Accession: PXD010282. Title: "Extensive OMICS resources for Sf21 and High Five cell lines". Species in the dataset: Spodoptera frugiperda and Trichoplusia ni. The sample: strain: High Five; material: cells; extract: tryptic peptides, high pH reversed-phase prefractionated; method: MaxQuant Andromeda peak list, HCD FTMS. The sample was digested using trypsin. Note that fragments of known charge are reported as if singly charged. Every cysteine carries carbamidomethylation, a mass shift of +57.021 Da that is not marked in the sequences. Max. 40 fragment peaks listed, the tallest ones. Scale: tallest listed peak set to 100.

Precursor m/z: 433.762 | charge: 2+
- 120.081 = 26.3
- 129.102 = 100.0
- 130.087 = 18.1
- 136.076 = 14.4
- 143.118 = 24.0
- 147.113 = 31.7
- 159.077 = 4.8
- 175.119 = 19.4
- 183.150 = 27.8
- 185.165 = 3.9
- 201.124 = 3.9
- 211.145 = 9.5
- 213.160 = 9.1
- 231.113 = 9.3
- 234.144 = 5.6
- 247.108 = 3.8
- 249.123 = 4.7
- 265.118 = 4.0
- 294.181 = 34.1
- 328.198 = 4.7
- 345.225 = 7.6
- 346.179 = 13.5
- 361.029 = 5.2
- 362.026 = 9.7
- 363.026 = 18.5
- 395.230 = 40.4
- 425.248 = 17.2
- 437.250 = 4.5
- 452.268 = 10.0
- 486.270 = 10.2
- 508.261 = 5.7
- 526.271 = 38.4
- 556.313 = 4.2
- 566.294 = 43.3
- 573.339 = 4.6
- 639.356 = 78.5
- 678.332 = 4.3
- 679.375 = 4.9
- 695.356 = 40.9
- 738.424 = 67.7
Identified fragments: 147.113 [y1 +K], 294.181 [y2 +F], 395.230 [y3 +T], 526.271 [y4 +M], 639.356 [y5 +I], 738.424 [y6 +V], 573.339 [b5], 129.102 [y1-H2O], 130.087 [y1-NH3], 508.261 [y4-H2O], 211.145 [b2-NH3], 556.313 [b5-NH3], 425.248 [precursor-NH3^2], 185.165 [int VI-CO], 213.160 [int VI], 231.113 [int TF-H2O], 249.123 [int TF], 346.179 [int IMT], 120.081 [Imm-F]
Interpretation: KVIMTFK - 95%; else KVLMTFK - 5%
Modified residues: none | Molecular formula: C41H71N9O9S | Matched intensity: 66% | Neutral mass: 865.509 Da